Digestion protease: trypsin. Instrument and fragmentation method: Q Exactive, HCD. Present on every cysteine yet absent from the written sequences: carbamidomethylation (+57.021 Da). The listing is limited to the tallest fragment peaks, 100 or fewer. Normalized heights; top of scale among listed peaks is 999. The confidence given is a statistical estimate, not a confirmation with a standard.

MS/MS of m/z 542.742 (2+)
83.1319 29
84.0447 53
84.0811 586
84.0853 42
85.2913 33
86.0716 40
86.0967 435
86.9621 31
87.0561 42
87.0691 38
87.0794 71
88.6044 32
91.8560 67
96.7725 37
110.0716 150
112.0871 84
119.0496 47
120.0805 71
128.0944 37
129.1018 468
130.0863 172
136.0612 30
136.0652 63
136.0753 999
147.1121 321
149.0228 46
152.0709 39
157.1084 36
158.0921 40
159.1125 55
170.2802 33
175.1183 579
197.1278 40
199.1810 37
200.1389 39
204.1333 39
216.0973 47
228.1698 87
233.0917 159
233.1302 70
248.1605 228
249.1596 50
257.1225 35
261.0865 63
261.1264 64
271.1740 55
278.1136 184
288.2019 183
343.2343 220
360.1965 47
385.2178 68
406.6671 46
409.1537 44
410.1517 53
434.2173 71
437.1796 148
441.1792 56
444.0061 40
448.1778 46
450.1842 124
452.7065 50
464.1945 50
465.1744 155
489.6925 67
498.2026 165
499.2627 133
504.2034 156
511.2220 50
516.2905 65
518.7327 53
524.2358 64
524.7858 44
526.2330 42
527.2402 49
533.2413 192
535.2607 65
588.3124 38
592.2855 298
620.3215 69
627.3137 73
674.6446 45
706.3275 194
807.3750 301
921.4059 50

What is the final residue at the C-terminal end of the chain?
R, arginine.

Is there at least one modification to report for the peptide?
Negative.

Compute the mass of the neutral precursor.
The value is 1083.469 Da, the product of (m/z − 1.00728) and 2.

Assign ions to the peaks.
y1 +R = 175.1183; y3 +CV = 434.2173; y4 +T = 535.2607; y5 +G = 592.2855; y6 +N = 706.3275; y7 +T = 807.3750; b2 +YN = 278.1136; y1-18 = 157.1084; y1-17 = 158.0921; b2-17 = 261.0865; imm(N) = 87.0561; imm(R-17) = 112.0871; imm(Y) = 136.0753

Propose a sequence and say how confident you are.
YNTNGTCVR
Estimated confidence: 99%

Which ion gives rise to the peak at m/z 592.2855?
Ion y5 is the peak at m/z 592.2855: the last 5 residues (GTCVR), charge 1+.